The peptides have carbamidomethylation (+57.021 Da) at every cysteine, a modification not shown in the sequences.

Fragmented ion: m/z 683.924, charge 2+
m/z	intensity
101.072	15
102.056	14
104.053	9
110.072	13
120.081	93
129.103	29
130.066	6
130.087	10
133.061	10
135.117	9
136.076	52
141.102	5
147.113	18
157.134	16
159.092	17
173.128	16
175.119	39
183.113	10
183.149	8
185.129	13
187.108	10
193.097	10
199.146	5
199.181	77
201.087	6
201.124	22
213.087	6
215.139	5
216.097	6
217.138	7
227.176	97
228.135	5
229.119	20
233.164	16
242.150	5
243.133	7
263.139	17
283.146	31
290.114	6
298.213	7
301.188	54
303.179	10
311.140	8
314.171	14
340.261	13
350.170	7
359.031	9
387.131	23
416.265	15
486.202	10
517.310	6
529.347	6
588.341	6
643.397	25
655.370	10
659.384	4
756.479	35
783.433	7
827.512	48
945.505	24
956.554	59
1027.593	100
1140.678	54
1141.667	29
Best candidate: ILLAEALNILQR
Posterior probability: 0.99
Modifications: none
Matched intensity: 50%
Bonds covered: 10 of 11
Protein match: Uncharacterized protein (Tb07.10C21.500, Q582G8)
Location: 5-16
Taxon: Trypanosoma brucei
Precursor neutral mass: 1365.833 Da
Residues the ladder does not order: none
Interpreted peaks: imm Q at 101.072; imm E at 102.056; int LA-CO at 157.134; y1 at 175.119; int LA at 185.129; a2 at 199.181; int AE at 201.087; b2 at 227.176; int LN at 228.135; int LQ at 242.150; int LLA at 298.213; y2 at 303.179; int LAE at 314.171; b3 at 340.261; y3 at 416.265; y4 at 529.347; y5 at 643.397; y6 at 756.479; y7 at 827.512; y8 at 956.554; y9 at 1027.593; y10 at 1140.678

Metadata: The sample is from Trypanosoma brucei. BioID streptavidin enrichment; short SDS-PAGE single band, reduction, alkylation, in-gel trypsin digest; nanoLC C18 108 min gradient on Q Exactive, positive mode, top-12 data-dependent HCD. Recorded for this sample: material: cells; time: bloodstream form. Proteolysis: trypsin. The instrument used was Q Exactive. The software merged each recognised isotope cluster into one peak at charge 1.